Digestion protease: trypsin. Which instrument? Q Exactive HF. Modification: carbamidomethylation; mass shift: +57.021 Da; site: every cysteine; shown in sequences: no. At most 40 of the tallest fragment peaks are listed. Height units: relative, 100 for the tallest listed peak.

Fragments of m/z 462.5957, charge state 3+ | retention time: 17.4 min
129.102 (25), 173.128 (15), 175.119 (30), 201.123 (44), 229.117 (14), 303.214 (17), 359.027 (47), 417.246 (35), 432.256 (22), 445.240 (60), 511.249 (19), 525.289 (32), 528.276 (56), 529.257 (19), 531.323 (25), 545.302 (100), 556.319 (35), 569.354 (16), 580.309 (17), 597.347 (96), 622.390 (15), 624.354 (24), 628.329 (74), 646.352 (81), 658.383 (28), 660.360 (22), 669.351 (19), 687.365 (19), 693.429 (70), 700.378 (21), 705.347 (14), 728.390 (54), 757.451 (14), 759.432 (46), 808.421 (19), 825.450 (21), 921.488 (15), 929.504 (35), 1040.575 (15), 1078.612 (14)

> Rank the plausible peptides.
SLQKGDVIQLER (almost certain)

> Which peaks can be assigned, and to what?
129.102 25 ?
173.128 15 a2
175.119 30 y1
201.123 44 b2
229.117 14 ?
303.214 17 ?
359.027 47 ?
417.246 35 y3
432.256 22 ?
445.240 60 ?
511.249 19 ?
525.289 32 ?
528.276 56 y4-NH3
529.257 19 ?
531.323 25 ?
545.302 100 y4
556.319 35 ?
569.354 16 ?
580.309 17 ?
597.347 96 ?
622.390 15 ?
624.354 24 ?
628.329 74 ?
646.352 81 ?
658.383 28 y5
660.360 22 ?
669.351 19 ?
687.365 19 ?
693.429 70 ?
700.378 21 ?
705.347 14 ?
728.390 54 b7
757.451 14 y6
759.432 46 ?
808.421 19 ?
825.450 21 ?
921.488 15 ?
929.504 35 y8
1040.575 15 y9-NH3
1078.612 14 ?

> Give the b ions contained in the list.
b2 and b7.